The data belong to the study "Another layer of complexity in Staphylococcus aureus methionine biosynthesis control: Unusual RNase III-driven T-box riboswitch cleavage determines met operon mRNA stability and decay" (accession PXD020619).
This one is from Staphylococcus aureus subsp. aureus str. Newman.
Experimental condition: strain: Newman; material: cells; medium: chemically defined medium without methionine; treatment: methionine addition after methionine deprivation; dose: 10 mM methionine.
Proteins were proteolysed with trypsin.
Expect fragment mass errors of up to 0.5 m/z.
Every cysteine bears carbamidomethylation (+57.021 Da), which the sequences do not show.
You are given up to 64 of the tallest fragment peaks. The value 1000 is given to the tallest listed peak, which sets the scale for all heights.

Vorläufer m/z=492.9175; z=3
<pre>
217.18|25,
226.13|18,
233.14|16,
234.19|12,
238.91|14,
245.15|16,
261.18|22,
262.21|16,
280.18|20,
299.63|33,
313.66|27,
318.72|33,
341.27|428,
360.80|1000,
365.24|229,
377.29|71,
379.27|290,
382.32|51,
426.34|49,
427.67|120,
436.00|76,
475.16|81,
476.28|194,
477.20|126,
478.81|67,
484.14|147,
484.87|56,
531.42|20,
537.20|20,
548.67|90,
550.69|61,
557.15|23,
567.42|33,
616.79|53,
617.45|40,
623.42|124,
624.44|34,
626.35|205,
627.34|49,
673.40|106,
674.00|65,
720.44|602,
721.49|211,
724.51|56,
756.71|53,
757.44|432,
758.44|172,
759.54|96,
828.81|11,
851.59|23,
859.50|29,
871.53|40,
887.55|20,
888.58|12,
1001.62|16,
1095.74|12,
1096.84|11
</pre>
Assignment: MLHPFMPFVTEK
Est. probability: 99%
PTMs: none; Monoisotopic mass: 1475.7305 Da; Precursor mass error: +0.1 ppm; Cleavages seen: 8 of 11; Precursor neutral mass: 1475.731 Da
Peak annotations:
ion	m/z
y6++	360.80
y6	720.44
b6	757.44
b6++	379.27
b3-NH3	365.24
y6 M+1	721.49
b5	626.35
y4	476.28
b6 M+1	758.44
y5	623.42
b7++	427.67
y11++	673.40
y9++	548.67
y3	377.29
y10++	616.79
b3	382.32
b5 M+1	627.34
y7++	426.34
y5 M+1	624.44
b5++	313.66
a2	217.18
y7	851.59
b2	245.15